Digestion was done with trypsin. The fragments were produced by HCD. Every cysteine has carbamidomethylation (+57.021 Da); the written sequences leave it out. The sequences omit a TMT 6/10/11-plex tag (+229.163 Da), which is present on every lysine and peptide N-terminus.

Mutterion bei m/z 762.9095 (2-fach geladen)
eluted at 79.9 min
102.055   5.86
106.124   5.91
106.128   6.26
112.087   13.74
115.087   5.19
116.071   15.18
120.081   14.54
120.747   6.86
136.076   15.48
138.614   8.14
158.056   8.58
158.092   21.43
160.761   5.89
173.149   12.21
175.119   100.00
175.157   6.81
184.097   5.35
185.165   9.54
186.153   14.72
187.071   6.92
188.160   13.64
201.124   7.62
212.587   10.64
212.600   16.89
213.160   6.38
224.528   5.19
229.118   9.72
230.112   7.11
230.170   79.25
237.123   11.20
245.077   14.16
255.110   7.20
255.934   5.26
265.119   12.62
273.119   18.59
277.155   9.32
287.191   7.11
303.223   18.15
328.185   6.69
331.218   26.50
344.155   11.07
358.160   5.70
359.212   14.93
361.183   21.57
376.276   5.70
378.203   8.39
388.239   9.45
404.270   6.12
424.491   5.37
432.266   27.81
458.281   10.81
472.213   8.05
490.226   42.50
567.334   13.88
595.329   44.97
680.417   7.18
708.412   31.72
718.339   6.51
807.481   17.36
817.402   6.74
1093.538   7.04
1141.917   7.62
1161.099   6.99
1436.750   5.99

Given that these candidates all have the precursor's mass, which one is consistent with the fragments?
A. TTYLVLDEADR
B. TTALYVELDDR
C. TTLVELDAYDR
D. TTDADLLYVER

Candidate A, TTYLVLDEADR. Matched b and y ions per candidate: 10 for A, 4 for B, 4 for C and 4 for D.

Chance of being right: 0.99
What each peak is:
ion	m/z
y1 +R	175.12
y3 +AD	361.18
y4 +E	490.23
y6 +LD	718.34
y7 +V	817.40
b1 +T	331.22
b2 +T	432.27
b3 +Y	595.33
b4 +L	708.41
b5 +V	807.48
y1-NH3	158.09
y2-NH3	273.12
y3-NH3	344.16
y4-H2O	472.21
a1	303.22
a2	404.27
a3	567.33
a4	680.42
internal-LV-CO	185.17
internal-AD	187.07
internal-LD-CO	201.12
internal-LV	213.16
internal-LD	229.12
internal-TY-CO	237.12
internal-DE	245.08
internal-TY	265.12
internal-YL	277.16
internal-VLD	328.19
internal-LDE	358.16
internal-TYL	378.20
imm. E	102.06
imm. R-NH3	112.09
imm. Y	136.08
whole tag	230.17